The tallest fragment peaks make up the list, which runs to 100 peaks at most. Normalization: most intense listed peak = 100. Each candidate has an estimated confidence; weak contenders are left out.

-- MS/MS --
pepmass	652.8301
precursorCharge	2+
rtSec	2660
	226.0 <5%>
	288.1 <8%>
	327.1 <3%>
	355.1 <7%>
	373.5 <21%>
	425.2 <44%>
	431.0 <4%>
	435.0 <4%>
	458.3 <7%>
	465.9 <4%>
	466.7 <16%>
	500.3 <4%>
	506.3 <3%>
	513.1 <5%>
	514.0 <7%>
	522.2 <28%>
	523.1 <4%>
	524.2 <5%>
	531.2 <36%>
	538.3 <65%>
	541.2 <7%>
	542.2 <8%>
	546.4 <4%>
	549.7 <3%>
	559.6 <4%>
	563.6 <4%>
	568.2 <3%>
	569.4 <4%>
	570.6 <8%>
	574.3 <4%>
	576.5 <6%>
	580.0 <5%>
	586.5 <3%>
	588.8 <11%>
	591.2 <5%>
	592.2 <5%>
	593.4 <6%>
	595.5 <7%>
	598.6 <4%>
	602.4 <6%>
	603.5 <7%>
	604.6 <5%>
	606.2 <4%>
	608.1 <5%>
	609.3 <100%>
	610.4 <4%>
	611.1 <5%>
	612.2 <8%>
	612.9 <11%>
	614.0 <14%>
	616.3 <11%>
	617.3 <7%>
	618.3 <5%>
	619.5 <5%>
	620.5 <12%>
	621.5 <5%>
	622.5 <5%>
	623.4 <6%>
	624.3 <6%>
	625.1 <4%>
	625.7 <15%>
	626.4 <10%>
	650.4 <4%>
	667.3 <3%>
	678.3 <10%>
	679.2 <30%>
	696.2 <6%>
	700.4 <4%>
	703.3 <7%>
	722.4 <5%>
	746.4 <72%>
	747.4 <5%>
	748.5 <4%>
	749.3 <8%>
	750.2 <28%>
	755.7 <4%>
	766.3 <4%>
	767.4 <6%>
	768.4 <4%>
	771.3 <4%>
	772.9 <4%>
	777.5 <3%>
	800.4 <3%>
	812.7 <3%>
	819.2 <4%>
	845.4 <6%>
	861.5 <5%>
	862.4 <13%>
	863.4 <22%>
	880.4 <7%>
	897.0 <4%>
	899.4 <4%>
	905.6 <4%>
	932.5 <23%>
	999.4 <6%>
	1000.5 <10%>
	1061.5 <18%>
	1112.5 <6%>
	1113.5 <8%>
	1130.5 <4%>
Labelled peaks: 226.0 (b2-H2O) | 288.1 (y2) | 355.1 (b3-H2O) | 425.2 (y3) | 466.7 (y7²⁺) | 522.2 (y8-H2O²⁺) | 531.2 (y8²⁺) | 538.3 (y4) | 541.2 (b4-H2O) | 542.2 (b4-NH3) | 588.8 (y9²⁺) | 609.3 (y5) | 610.4 (y5 13C) | 678.3 (b5-H2O) | 679.2 (b5-NH3) | 696.2 (b5) | 746.4 (y6) | 747.4 (y6 13C) | 749.3 (b6-H2O) | 750.2 (b6-NH3) | 767.4 (b6) | 768.4 (b6 13C) | 862.4 (b7-H2O) | 880.4 (b7) | 932.5 (y7) | 999.4 (b8-H2O) | 1000.5 (b8-NH3) | 1061.5 (y8) | 1112.5 (b9-H2O) | 1113.5 (b9-NH3) | 1130.5 (b9)
Call: QDEWHALHLR, 99%
PTMs: none
Elemental formula: C58H85N19O16
Share of listed intensity explained: 60%
Backbone bonds with an ion: 9 of 9
From protein: Transmembrane protein 178B (Tmem178b, A0A5F8MQ13)
Position in protein: 159-168
Precursor neutral mass: 1303.646 Da
Order not fixed by the main ion series: none

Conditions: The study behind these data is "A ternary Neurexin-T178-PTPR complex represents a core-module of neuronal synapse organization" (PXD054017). Species in the dataset: Mus musculus and Rattus norvegicus. Experimental condition: material: brain membrane fraction; treatment: affinity purification with anti-NRX1-3; method: Orbitrap Elite, CID top10. Cleavage enzyme: trypsin. Fragmentation mode: CID. Fragment m/z values are accurate only to about 0.5.